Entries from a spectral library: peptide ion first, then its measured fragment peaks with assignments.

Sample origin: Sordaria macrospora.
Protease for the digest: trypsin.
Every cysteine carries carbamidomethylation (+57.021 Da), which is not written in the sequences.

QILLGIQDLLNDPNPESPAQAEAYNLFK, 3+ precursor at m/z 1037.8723
214.16; 11 "a(2)"
227.10; 19 "internal PE"
242.15; 14 "b(2)"
294.18; 11 "y(2)"
296.12; 6 "internal PES-H2O"
297.15; 8 "internal PAQ"
314.13; 26 "internal PES"
338.21; 7 "b(3)-NH3"
355.23; 14 "b(3)"
438.20; 6 "internal PNPE"
468.32; 6 "b(4)"
508.31; 14 "b(5)-NH3"
521.31; 13 "y(4)"
525.34; 10 "b(5)"
527.28; 8
621.40; 6 "b(6)-NH3"
638.43; 9 "b(6)"
640.37; 11
684.37; 12 "y(5)"
753.44; 6
755.41; 20 "y(6)"
863.49; 8 "b(8)-H2O"
881.52; 11 "b(8)"
884.45; 18 "y(7)"
955.49; 34 "y(8)"
976.58; 6 "b(9)-H2O"
977.57; 7 "b(9)-NH3"
994.59; 12 "b(9)"
995.61; 7
1066.51; 8 "y(9)-NH3"
1083.54; 13 "y(9)"
1154.58; 11 "y(10)"
1251.64; 100 "y(11)"
1318.72; 10
1336.76; 7
1337.73; 6
1338.67; 62 "y(12)"
1564.76; 78 "y(14)"
1775.85; 11 "y(16)"
1776.87; 9
Reliability: 0.99

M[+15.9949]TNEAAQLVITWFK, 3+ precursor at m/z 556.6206
120.08; 17 "immonium F"
126.48; 5
129.07; 6
129.10; 17 "y(1)-H2O"
130.09; 5 "y(1)-NH3"
136.08; 7
147.11; 11 "y(1)"
159.09; 23 "immonium W"
185.16; 23 "internal LV-CO"
197.13; 8 "internal IT-H2O"
200.10; 8 "internal AQ"
213.16; 6 "internal LV"
215.14; 6 "internal IT"
288.13; 5 "internal TW"
294.18; 38 "y(2)"
306.16; 8
315.13; 5 "internal NEA"
383.20; 8
401.21; 5
480.26; 25 "y(3)"
492.17; 27 "b(4)"
500.28; 5 "internal VITW"
518.20; 5
545.20; 6 "b(5)-H2O"
563.21; 45 "b(5)"
581.31; 47 "y(4)"
599.22; 6
634.25; 20 "b(6)"
694.39; 100 "y(5)"
744.29; 7 "b(7)-H2O"
745.29; 10 "b(7)-NH3"
762.29; 25 "b(7)"
763.31; 18
793.46; 33 "y(6)"
794.47; 43
858.37; 4 "b(8)-NH3"
876.39; 5
906.54; 26 "y(7)"
915.55; 5
1245.82; 7
Reliability: 0.99

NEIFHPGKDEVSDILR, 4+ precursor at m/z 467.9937
129.10; 24
136.08; 23
147.11; 5
175.12; 13 "y(1)"
191.12; 5
201.12; 16
216.10; 7 "a(2)"
223.11; 5
226.08; 5 "b(2)-H2O"
227.10; 12
251.10; 5
257.14; 9
268.11; 7
277.12; 11
285.13; 31
288.20; 20 "y(2)"
295.13; 6
301.81; 9
389.24; 9
398.21; 9
401.29; 28 "y(3)"
456.24; 5
516.31; 23 "y(4)"
527.25; 9 "internal PGKDE"
598.32; 15
603.35; 52 "y(5)"
614.83; 31 "y(11)++"
615.33; 100
626.31; 5 "internal PGKDEV"
660.41; 6
688.40; 21
702.41; 10 "y(6)"
707.38; 17
717.42; 9
788.46; 7
831.45; 6 "y(7)"
910.53; 10
946.48; 10 "y(8)"
947.48; 5
1131.59; 7 "y(10)"
Reliability: 0.99

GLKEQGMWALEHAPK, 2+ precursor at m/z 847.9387
129.10; 100 "y(1)-H2O"
147.11; 9 "y(1)"
209.10; 7 "internal HA"
226.15; 13 "y(2)-H2O"
244.16; 68 "y(2)"
299.21; 7 "b(3)"
315.20; 23 "y(3)"
410.24; 18 "b(4)-H2O"
428.25; 30 "b(4)"
451.23; 7 "internal ALEH"
452.26; 22 "y(4)"
522.27; 8
556.31; 11 "b(5)"
581.30; 12 "y(5)"
690.84; 11 "b(12)++"
694.39; 12 "y(6)"
708.35; 11
726.36; 15 "b(13)++"
744.37; 7 "b(7)"
762.88; 26 "y(13)++"
765.42; 21 "y(7)"
838.93; 8 "parent-H2O++"
839.41; 10
896.40; 20
951.50; 32 "y(8)"
1007.43; 7
1024.46; 10
1082.53; 16 "y(9)"
1114.57; 7 "b(10)"
1139.57; 58 "y(10)"
1153.51; 13
1243.61; 14 "b(11)"
1249.61; 7 "y(11)-H2O"
1250.60; 19 "y(11)-NH3"
1267.62; 32 "y(11)"
1281.60; 10
1378.66; 12 "y(12)-H2O"
1380.67; 15 "b(12)"
1396.66; 46 "y(12)"
1451.70; 52 "b(13)"
Reliability: 0.99